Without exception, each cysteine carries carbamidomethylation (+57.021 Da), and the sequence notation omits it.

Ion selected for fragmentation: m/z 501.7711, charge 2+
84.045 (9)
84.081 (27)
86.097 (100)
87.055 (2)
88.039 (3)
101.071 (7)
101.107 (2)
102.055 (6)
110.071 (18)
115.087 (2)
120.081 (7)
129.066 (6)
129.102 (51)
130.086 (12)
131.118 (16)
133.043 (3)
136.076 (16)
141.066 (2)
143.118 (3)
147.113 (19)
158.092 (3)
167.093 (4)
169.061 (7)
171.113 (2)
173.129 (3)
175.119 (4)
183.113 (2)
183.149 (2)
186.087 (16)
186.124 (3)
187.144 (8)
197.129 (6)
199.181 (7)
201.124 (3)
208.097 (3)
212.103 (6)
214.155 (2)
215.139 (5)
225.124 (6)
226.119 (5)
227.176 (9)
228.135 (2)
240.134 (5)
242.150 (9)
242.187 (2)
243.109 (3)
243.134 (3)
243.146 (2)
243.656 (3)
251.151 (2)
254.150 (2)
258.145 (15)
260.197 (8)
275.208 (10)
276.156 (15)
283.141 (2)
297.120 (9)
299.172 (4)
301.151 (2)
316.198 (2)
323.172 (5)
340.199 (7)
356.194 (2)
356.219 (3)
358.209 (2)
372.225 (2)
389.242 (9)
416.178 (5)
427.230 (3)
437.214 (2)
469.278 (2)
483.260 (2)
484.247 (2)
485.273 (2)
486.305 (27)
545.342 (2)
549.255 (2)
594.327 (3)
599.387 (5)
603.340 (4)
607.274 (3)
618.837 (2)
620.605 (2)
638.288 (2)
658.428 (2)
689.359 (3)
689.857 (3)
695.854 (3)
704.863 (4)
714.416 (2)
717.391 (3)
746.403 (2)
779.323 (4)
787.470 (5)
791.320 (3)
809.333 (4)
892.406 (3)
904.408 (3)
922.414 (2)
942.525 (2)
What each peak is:
- y1, 147.113
- y2, 276.156
- y3, 389.242
- b3, 297.120
- y1-H2O, 129.102
- y1-NH3, 130.086
- y2-H2O, 258.145
- y3-NH3, 372.225
- y4-NH3^2, 243.146
- y5-H2O^2, 316.198
- a1, 84.045
- internal NAG, 243.109
- internal LIE, 356.219
- immonium K-NH3, 84.081
- immonium L/I, 86.097
- immonium N, 87.055
- immonium K, 101.107
- immonium E, 102.055
- immonium F, 120.081
Proposed peptide: (-18.01)-ENAGFLIEK
P(correct): 0.90
Calculated monoisotopic mass: 1001.5182 Da; Intensity explained: 44%; Bonds covered: 4 of 8; Neutral mass: 1001.528 Da; Order not fixed by the main ion series: E1-A3, G4-L6

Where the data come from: The analysed material came from Borreliella burgdorferi. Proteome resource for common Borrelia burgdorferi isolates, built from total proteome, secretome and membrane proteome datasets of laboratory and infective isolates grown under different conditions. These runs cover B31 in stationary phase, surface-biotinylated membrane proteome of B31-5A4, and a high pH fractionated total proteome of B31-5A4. Sample conditions: run type: fraction series; strain: B31-5A4; extract: total proteome, high pH reversed-phase fractionation; fraction: fraction 14.